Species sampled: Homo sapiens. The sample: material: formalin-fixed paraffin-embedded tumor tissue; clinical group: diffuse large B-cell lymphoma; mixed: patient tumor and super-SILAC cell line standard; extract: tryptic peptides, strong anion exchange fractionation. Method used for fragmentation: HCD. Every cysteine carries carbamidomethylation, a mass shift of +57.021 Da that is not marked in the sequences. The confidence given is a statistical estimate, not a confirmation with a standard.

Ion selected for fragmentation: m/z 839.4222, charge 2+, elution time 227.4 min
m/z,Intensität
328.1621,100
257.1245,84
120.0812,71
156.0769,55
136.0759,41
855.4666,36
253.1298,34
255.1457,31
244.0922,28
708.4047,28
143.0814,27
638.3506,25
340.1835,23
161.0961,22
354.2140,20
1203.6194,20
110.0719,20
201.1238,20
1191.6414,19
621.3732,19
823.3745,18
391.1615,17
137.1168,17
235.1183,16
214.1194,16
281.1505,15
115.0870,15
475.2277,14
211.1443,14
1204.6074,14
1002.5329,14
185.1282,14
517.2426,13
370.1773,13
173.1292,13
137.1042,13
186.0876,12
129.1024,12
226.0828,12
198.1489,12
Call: [Carbamyl]-VNAFSNFFSGPIVVH
ID confidence: 99%
Monoisotopic mass: 1676.8311 Da | Precursor error: -0.7 ppm | Share of listed intensity explained: 59% | Cleavages seen: 11 of 14 | Measured neutral mass: 1676.830 Da
Ions assigned: y1 +H (156.0769), y2 +V (255.1457), y3 +V (354.2140), y6 +GPI (621.3732), y7 +S (708.4047), y8 +F (855.4666), y9 +F (1002.5329), y11 +SN (1203.6194), b1 +[Carbamyl]-V (143.0814), b2 +N (257.1245), b3 +A (328.1621), b4 +F (475.2277), b7 +SNF (823.3745), a1 (115.0870), int NA (186.0876), int PI (211.1443), Imm-H (110.0719), Imm-F (120.0812)